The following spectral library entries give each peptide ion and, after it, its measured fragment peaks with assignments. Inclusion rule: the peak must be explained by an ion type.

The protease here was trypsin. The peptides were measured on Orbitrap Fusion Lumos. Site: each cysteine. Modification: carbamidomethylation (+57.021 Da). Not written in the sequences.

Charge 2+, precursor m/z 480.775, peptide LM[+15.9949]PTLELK
129.102: 20 y1-H2O,
130.086: 8 y1-NH3,
147.113: 14 y1,
197.128: 7 b2-CH4SO,
260.197: 14 y2,
294.181: 8 b3-CH4SO,
312.192: 7 int. PTL,
371.228: 9 y3-H2O,
389.240: 6 y3,
441.235: 42 int. PTLE,
502.324: 7 y4,
554.319: 12 int. PTLEL,
603.370: 8 y5,
700.424: 100 y6
Conf.: confident

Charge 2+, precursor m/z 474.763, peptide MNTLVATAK
104.052: 100 immonium M,
129.101: 50 y1-H2O,
130.086: 22 y1-NH3,
147.112: 53 y1,
187.143: 13 int. TL-CO,
215.138: 36 int. TL,
216.097: 24 int. NT,
218.149: 25 y2,
229.063: 21 b2-NH3,
246.090: 43 b2,
319.197: 40 y3,
329.127: 20 b3-H2O,
329.181: 13 int. NTL,
347.138: 15 b3,
372.222: 16 y4-H2O,
390.233: 62 y4,
489.301: 82 y5,
602.384: 46 y6,
703.431: 48 y7,
799.464: 32 y8-H2O,
800.449: 25 y8-NH3,
817.473: 52 y8
Conf.: confident

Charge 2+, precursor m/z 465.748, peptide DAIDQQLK
101.071: 8 immonium Q,
129.102: 22 y1-H2O,
130.086: 8 y1-NH3,
147.112: 20 y1,
159.076: 58 a2,
187.071: 25 b2,
201.123: 5 int. ID-CO,
229.118: 6 int. ID,
244.092: 16 int. DQ,
257.124: 9 int. QQ,
260.197: 14 y2,
357.176: 5 int. IDQ,
370.245: 6 y3-H2O,
371.228: 12 y3-NH3,
372.151: 29 int. DQQ,
388.255: 9 y3,
485.235: 14 int. IDQQ,
498.303: 9 y4-H2O,
499.288: 20 y4-NH3,
516.313: 21 y4,
614.313: 12 y5-NH3,
631.339: 100 y5,
744.421: 40 y6
Conf.: confident

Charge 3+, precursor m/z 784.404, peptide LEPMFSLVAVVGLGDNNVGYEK
171.113: 10 int. VA,
201.105: 7 int. PM-CO,
215.139: 36 a2,
229.100: 18 int. PM,
243.134: 21 b2,
258.145: 12 y2-H2O,
276.155: 10 y2,
376.168: 25 int. PMF,
439.219: 12 y3,
463.200: 17 int. PMFS,
496.239: 56 y4,
576.282: 32 int. PMFSL,
595.309: 19 y5,
675.349: 38 int. PMFSLV,
709.348: 16 y6,
818.410: 18 b7,
823.397: 16 y7,
917.464: 8 b8,
938.417: 19 y8,
978.419: 8 y9-NH3,
988.512: 11 b9,
995.440: 100 y9,
1108.519: 12 y10,
1148.532: 7 y11-NH3,
1165.537: 66 y11,
1264.609: 19 y12
Conf.: confident

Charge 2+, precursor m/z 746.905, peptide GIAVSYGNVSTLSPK
129.102: 12 y1-H2O,
130.086: 8 y1-NH3,
136.076: 12 immonium Y,
143.118: 67 a2,
147.113: 17 y1,
171.113: 94 b2,
226.156: 8 y2-H2O,
242.150: 100 b3,
244.166: 40 y2,
258.145: 15 int. AVS,
331.198: 39 y3,
545.330: 15 y5,
632.362: 35 y6,
731.430: 13 y7,
845.471: 13 y8,
902.496: 60 y9,
1065.558: 39 y10,
1134.579: 11 y11-H2O,
1152.594: 55 y11,
1153.588: 59 y11+i,
1251.666: 16 y12,
1322.697: 8 y13
Conf.: confident